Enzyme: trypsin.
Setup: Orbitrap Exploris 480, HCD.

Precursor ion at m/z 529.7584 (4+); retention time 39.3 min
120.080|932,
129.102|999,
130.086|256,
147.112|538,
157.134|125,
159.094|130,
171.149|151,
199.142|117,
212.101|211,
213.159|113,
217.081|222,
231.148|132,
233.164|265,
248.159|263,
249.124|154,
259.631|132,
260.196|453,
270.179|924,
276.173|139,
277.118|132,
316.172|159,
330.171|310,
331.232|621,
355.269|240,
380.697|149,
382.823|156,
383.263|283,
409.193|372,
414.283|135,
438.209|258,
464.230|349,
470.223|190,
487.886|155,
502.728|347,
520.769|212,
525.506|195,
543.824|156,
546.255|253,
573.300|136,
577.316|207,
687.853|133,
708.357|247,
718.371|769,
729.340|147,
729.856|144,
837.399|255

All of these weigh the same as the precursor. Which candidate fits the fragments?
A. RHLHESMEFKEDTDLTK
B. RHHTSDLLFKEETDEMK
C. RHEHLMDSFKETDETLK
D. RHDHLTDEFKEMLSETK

D.

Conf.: 99%
Peak assignments: [(120.080, "imm(F)"), (129.102, "y(1)-H2O"), (130.086, "y(1)-NH3"), (147.112, "y(1)"), (217.081, "internal TD"), (248.159, "y(2)"), (249.124, "internal EF-CO"), (277.118, "internal EF"), (330.171, "b(5)^2"), (380.697, "b(6)^2"), (409.193, "b(3)"), (438.209, "b(7)^2"), (464.230, "y(4)"), (470.223, "b(11)^3"), (502.728, "b(8)^2"), (525.506, "prec-NH3^4"), (546.255, "b(4)"), (577.316, "y(5)"), (708.357, "y(6)"), (729.340, "y(12)^2"), (837.399, "y(7)")]